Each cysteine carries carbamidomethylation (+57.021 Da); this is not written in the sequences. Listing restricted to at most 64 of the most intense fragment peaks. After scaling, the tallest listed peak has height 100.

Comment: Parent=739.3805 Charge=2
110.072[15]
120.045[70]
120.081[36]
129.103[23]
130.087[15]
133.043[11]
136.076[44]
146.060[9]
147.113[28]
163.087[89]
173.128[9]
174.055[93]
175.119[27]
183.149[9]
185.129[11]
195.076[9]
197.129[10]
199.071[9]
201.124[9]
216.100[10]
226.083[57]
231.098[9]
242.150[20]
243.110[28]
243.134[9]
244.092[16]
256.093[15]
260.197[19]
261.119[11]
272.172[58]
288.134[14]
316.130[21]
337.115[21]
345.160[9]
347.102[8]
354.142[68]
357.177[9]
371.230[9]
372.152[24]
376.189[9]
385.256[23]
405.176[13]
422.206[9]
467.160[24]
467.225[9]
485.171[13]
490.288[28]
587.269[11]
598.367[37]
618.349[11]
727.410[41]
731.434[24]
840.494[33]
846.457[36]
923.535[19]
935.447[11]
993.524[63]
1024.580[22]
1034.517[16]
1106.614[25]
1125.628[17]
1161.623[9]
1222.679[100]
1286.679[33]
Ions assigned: 147.113 y1 | 260.197 y2 | 490.288 y4 | 618.349 y5 | 731.434 y6 | 846.457 y7 | 993.524 y8 | 1106.614 y9 | 244.092 b2 | 372.152 b3 | 129.103 y1-H2O | 130.087 y1-NH3 | 371.230 y3-H2O | 226.083 b2-H2O | 354.142 b3-H2O | 467.225 b4-H2O | 216.100 a2 | 357.177 internal-DLQ | 376.189 internal-LFD | 120.081 imm F
Leading candidate: ENQLFDLQTEIK
Confidence: 99%
Modified residues: none
Chemical formula: C65H104N16O23
Theoretical neutral mass: 1476.7460 Da
Error: +0.3 ppm
Order taken from the database: E1-N2, T9-E10

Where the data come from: Species in the dataset: Spodoptera frugiperda and Trichoplusia ni. Conditions of this sample: strain: Sf21; material: cells; extract: tryptic peptides, high pH reversed-phase prefractionated; method: MaxQuant Andromeda peak list, HCD FTMS. Peptides were generated by digestion with trypsin. Fragment m/z values are singly charged equivalents where a charge could be assigned, and as recorded otherwise.